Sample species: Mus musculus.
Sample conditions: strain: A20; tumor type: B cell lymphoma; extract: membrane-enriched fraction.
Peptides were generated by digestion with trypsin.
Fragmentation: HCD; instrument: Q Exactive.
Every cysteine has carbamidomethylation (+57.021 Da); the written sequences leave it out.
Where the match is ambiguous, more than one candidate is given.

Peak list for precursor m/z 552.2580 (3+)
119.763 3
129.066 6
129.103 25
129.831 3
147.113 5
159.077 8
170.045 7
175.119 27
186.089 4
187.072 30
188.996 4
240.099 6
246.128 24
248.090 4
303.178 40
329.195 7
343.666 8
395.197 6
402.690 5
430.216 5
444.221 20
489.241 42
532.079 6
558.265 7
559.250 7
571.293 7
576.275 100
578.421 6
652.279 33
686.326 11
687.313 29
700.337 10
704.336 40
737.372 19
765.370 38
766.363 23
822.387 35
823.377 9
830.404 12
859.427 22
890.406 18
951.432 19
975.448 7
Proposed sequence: GQAHGSGGLGEQSGEQR
Estimated confidence: very strong, 99%
Other candidates: none close
Theoretical neutral mass: 1653.7455 Da
Explained intensity: 70%
From protein: N-terminal amino-acid N(alpha)-acetyltransferase NatA (Naa10, Q8R2U5)
Residues: 198-214
Organism: Mus musculus
Neutral mass: 1653.752 Da
Residues whose order the peaks leave open: G1-Q2, A3-G8, G14-E15
Marked peaks:
| m/z | ion |
|---|---|
| 159.08 | GE-CO internal |
| 175.12 | y1 |
| 186.09 | b2 |
| 187.07 | GE internal |
| 240.10 | b3-NH3 |
| 303.18 | y2 |
| 343.67 | y6-H2O^2 |
| 402.69 | b10-H2O^2 |
| 489.24 | y4 |
| 558.27 | y5-H2O |
| 559.25 | y5-NH3 |
| 576.28 | y5 |
| 652.28 | b8 |
| 686.33 | y6-H2O |
| 687.31 | y6-NH3 |
| 704.34 | y6 |
| 737.37 | a9 |
| 765.37 | b9 |
| 822.39 | b10 |
| 890.41 | y8 |
| 951.43 | b11 |